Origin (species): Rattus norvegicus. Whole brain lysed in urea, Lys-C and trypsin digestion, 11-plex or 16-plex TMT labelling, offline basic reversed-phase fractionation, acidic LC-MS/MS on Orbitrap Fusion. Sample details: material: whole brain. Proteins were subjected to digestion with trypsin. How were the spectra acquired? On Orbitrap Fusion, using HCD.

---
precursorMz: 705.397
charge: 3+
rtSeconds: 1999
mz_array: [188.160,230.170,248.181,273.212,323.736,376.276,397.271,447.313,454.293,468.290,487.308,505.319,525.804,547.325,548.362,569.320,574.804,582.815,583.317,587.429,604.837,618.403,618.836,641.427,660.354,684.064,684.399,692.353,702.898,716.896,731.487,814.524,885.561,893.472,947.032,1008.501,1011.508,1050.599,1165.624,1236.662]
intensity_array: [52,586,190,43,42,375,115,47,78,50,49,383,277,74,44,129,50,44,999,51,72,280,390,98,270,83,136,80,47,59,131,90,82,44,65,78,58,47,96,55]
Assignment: (+229.16)-K(+229.16)SFNDDAM(+15.99)LIEK(+229.16), 99%
PTMs: a TMT 6/10/11-plex tag on the N-terminus, a TMT 6/10/11-plex tag on K1, oxidation on M8 and a TMT 6/10/11-plex tag on K12; Chemical formula: C85[13C]12H159N18[15N]3O28S; Monoisotopic mass: 2113.1698 Da; Share of listed intensity explained: 72%; Cleavages seen: 9 of 11; Taxon: Rattus norvegicus; Order not shown by the fragments: S2-N4
Annotation: {"230.170": "cleaved tag", "376.276": "y1", "468.290": "b4++", "487.308": "y2-H2O", "505.319": "y2", "525.804": "b5++", "574.804": "b6-NH3++", "583.317": "b6++", "587.429": "b1", "618.403": "y3", "618.836": "b7++", "684.064": "p-CH4SO+++", "684.399": "p-CH4SO+++ isotope", "692.353": "b8++", "731.487": "y4", "814.524": "y5-CH4SO", "885.561": "y6-CH4SO", "1050.599": "b5", "1165.624": "b6", "1236.662": "b7"}